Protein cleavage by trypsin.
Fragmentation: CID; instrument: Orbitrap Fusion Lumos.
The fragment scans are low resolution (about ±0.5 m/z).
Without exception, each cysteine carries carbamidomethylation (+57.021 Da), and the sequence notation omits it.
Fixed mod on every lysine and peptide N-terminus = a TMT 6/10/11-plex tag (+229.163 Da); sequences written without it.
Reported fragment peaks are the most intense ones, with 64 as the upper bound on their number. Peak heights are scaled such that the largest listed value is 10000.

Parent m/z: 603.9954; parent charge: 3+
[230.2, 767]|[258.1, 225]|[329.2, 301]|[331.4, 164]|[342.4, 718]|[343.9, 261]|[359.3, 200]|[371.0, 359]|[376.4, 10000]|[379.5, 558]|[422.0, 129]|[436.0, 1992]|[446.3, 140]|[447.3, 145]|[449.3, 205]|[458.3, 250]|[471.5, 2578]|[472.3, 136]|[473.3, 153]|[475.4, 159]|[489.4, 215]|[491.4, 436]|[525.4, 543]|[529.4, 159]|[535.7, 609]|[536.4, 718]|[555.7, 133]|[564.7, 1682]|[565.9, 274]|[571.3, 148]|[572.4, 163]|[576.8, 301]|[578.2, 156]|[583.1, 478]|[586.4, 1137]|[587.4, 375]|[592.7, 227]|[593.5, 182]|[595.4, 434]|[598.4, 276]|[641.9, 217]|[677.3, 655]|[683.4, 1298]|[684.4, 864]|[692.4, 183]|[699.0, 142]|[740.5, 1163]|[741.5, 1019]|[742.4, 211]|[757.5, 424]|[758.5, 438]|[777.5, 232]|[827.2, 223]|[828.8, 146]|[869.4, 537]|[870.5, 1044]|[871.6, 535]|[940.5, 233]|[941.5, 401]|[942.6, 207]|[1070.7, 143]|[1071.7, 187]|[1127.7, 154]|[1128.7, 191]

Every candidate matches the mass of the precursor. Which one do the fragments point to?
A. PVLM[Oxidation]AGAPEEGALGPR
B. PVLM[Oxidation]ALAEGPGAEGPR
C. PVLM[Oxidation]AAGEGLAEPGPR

B = PVLM[Oxidation]ALAEGPGAEGPR.

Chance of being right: 0.99
Marked peaks: 564.7: b9++, 683.4: y7, 740.5: y8, 586.4: y6, 870.5: b6, 342.4: y7++, 869.4: y9, 871.6: b6 isotope, 757.5: b5, 587.4: y6 isotope, 371.0: y8++, 329.2: y3, 458.3: y4, 940.5: y10, 1127.7: b9, 1070.7: b8